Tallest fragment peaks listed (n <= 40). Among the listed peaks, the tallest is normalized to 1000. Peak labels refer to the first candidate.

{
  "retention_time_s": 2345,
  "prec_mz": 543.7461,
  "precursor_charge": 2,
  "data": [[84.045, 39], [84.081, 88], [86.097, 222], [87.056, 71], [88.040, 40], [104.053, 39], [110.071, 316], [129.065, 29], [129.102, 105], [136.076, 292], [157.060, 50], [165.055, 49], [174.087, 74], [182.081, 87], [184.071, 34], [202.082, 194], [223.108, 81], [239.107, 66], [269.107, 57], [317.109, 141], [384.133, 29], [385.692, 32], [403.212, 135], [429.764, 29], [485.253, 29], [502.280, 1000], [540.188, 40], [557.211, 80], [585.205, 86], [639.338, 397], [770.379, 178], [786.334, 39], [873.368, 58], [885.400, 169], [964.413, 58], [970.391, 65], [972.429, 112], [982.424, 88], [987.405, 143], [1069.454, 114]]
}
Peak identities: 502.280 (y4+), 639.338 (y5+), 770.379 (y6+), 385.692 (y6++), 885.400 (y7+), 972.429 (y8+), 202.082 (b2+), 317.109 (b3+), 585.205 (b5+), 485.253 (y4-NH3+), 184.071 (b2-H2O+), 87.056 (a1+), 174.087 (a2+), 557.211 (a5+), 269.107 (internal MH), 384.133 (internal DMH), 88.040 (immonium D), 104.053 (immonium M), 110.071 (immonium H)
Interpretation: NSDMHPMRV [99%]
Modifications: none | Precursor mass error: +2.8 ppm | Backbone bonds with an ion: 5 of 8 | Protein's organism: Homo sapiens | Precursor neutral mass: 1085.478 Da | Order taken from the database: P6-V9

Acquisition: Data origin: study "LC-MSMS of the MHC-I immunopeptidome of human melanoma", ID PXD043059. The analysed material came from Homo sapiens. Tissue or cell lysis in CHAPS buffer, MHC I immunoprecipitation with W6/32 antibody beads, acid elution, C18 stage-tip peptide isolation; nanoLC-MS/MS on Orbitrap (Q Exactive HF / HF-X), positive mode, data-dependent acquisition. Sample conditions: extract: MHC class I immunoprecipitated peptides. The peptides went into the measurement without being digested by a protease.